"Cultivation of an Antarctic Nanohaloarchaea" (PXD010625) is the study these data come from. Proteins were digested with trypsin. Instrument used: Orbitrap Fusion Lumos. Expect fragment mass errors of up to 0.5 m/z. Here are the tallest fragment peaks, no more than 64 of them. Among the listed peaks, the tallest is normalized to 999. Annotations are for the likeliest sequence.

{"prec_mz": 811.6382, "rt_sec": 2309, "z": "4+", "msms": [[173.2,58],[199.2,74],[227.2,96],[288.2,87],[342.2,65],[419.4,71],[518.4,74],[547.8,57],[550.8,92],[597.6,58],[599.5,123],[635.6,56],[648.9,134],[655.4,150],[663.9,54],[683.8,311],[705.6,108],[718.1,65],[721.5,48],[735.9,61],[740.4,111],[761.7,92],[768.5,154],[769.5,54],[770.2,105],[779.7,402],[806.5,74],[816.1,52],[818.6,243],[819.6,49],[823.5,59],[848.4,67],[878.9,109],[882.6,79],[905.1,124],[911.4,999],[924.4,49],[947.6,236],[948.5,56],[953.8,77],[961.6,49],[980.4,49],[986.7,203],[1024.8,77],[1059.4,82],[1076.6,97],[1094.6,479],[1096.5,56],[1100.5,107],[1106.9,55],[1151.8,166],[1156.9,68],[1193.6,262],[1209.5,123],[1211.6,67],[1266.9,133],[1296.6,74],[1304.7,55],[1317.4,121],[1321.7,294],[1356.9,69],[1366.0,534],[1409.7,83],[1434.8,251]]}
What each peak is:
1366.0 y23++
1094.6 y8
1321.7 y10
1193.6 y9
1434.8 y11
818.6 y6
947.6 y7
1151.8 y19++
768.5 y19+++
655.4 y5
1266.9 y21++
1209.5 y20++
1317.4 y22++
878.9 y22+++
1076.6 y8-H2O
288.2 b3
1059.4 y17++
518.4 y4
419.4 y3
718.1 y11++
597.6 y9++
173.2 b2
547.8 y8++
948.5 y7 iso1
1304.7 y10-NH3
816.1 y13++
924.4 b9-H2O
819.6 y6 iso1
Peptide candidates: {"TADPEPTDDGQSRENPVLQVFEYHVFPR": 0.99}
PTMs: none
Monoisotopic mass: 3242.5269 Da
Explained intensity: 48%
Cleavages seen: 18 of 27
Measured neutral mass: 3242.524 Da